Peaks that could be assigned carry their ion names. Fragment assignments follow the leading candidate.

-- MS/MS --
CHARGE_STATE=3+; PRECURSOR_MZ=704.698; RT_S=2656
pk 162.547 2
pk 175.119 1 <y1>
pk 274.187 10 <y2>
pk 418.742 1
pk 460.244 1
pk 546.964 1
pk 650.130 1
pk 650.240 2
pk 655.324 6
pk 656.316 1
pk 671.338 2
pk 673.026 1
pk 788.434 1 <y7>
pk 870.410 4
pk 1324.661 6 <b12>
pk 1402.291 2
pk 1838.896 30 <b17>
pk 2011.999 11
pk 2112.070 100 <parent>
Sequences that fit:
1. TRVELPQGRGDDTALNDVR - 60%

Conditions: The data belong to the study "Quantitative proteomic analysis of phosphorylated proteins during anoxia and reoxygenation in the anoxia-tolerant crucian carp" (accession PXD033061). The sample was obtained from Carassius carassius. Conditions of this sample: material: brain; extract: phosphopeptides (TiO2 enrichment). The peptides result from digestion with trypsin. What were the spectra measured on? Q Exactive.